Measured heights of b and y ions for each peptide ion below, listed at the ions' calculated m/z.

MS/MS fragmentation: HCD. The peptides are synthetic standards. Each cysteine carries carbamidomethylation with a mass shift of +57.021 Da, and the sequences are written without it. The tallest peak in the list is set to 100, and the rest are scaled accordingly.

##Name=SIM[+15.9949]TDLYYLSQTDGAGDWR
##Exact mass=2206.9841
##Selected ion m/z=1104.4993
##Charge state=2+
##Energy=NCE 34
m/z,rel_int %,annotation
175.119,78,y1
201.123,26,b2
348.159,15,b3
361.198,100,y2
661.305,29,y6
1205.555,18,y11
1368.618,17,y12

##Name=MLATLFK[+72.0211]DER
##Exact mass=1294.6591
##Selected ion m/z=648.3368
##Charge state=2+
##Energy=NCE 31
m/z,rel_int %,annotation
175.119,41,y1
245.132,78,b2
304.162,52,y2
316.169,23,b3
383.690,4,y5(2+)
417.217,11,b4
419.188,14,y3
440.232,4,y6(2+)
490.756,2,y7(2+)
530.301,4,b5
561.281,2,b9(2+)
619.305,23,y4
677.369,9,b6
766.373,75,y5
879.457,49,y6
980.505,53,y7
1051.542,100,y8
1164.626,12,y9

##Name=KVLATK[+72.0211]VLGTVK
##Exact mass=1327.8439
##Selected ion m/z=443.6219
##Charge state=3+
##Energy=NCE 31
m/z,rel_int %,annotation
147.113,100,y1
228.171,6,b2
246.181,10,y2
259.171,1,y5(2+)
308.705,2,y6(2+)
341.255,3,b3
347.229,7,y3
357.231,4,b6(2+)
404.250,43,y4
406.766,3,b7(2+)
412.292,12,b4
459.287,8,y8(2+)
517.334,67,y5
542.342,2,b10(2+)
616.403,20,y6
713.456,14,b6
812.524,16,b7
816.519,1,y7

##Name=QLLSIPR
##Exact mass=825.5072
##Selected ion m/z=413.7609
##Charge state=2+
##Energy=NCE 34
m/z,rel_int %,annotation
175.119,21,y1
236.648,1,y4(2+)
242.150,16,b2
272.172,35,y2
293.190,1,y5(2+)
355.234,1,b3
442.266,2,b4
472.288,25,y4
585.372,100,y5

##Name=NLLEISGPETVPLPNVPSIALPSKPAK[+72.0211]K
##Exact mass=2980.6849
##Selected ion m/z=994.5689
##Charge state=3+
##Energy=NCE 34
m/z,rel_int %,annotation
147.113,12,y1
228.134,51,b2
341.218,56,b3
347.229,8,y2
414.253,4,y7(2+)
418.266,3,y3
470.261,52,b4
515.319,38,y4
583.345,7,b5
643.414,5,y5
654.898,9,y12(2+)
670.377,7,b6
704.432,2,y13(2+)
727.398,4,b7
730.446,4,y6
809.980,26,y15(2+)
827.499,88,y7
915.048,18,y17(2+)
940.583,14,y8
964.583,4,y18(2+)
1011.620,23,y9
1124.704,4,y10
1128.154,3,y21(2+)
1153.610,7,b11
1211.736,7,y11
1308.789,100,y12
1407.857,5,y13
1618.953,32,y15
1829.089,41,y17

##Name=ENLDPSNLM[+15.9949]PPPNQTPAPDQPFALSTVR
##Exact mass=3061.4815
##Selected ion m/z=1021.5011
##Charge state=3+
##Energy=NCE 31
m/z,rel_int %,annotation
175.119,18,y1
244.093,10,b2
357.177,5,b3
375.235,12,y3
445.758,1,y8(2+)
462.267,9,y4
472.204,6,b4
509.788,1,y9(2+)
569.257,2,b5
575.351,3,y5
615.828,29,y11(2+)
646.388,7,y6
656.289,13,b6
699.872,24,y13(2+)
750.396,4,y14(2+)
770.332,2,b7
793.457,2,y7
871.447,3,y16(2+)
883.416,8,b8
890.509,23,y8
919.973,4,y17(2+)
968.500,39,y18(2+)
1017.026,100,y19(2+)
1030.451,39,b9
1090.544,6,y20(2+)
1133.595,1,y10
1230.648,26,y11
1296.150,5,y24(2+)
1321.609,2,b12
1353.663,2,y25(2+)
1398.738,43,y13
1435.652,1,b13
1499.785,6,y14
1563.711,2,b14

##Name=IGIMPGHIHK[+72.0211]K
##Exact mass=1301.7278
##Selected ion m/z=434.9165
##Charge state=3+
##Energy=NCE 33
m/z,rel_int %,annotation
147.113,15,y1
171.113,33,b2
284.197,6,b3
347.229,29,y2
367.719,18,y5(2+)
396.230,9,y6(2+)
444.756,100,y7(2+)
484.288,42,y3
510.276,23,y8(2+)
595.329,4,y10(2+)
597.372,15,y4
734.431,11,y5
791.452,19,y6
888.505,75,y7
1019.545,9,y8

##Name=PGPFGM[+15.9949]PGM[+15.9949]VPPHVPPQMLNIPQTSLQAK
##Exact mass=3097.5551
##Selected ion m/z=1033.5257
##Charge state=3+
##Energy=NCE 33
m/z,rel_int %,annotation
147.113,9,y1
155.081,10,b2
218.150,11,y2
346.208,6,y3
456.224,8,b5
459.293,9,y4
546.325,7,y5
603.260,15,b6
647.372,9,y6
667.805,23,b13(2+)
717.339,6,b14(2+)
784.927,7,y14(2+)
833.453,100,y15(2+)
872.484,68,y8
878.421,5,b17(2+)
904.369,8,b9
985.568,8,y9
1003.438,34,b10
1048.570,6,y19(2+)
1057.505,6,b20(2+)
1099.611,11,y10
1100.490,4,b11
1114.047,4,b21(2+)
1212.695,6,y11
1334.602,5,b13
1433.670,19,b14
1568.846,6,y14
1665.899,32,y15

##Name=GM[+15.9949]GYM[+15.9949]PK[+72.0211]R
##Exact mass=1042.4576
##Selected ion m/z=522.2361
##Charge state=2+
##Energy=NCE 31
m/z,rel_int %,annotation
175.119,35,y1
205.064,34,b2
262.086,17,b3
310.165,10,y4(2+)
375.235,2,y2
391.697,3,y5(2+)
420.208,1,y6(2+)
425.149,5,b4
472.288,100,y3
493.725,2,y7(2+)
572.184,3,b5
619.323,32,y4
669.237,1,b6
782.387,9,y5
839.408,72,y6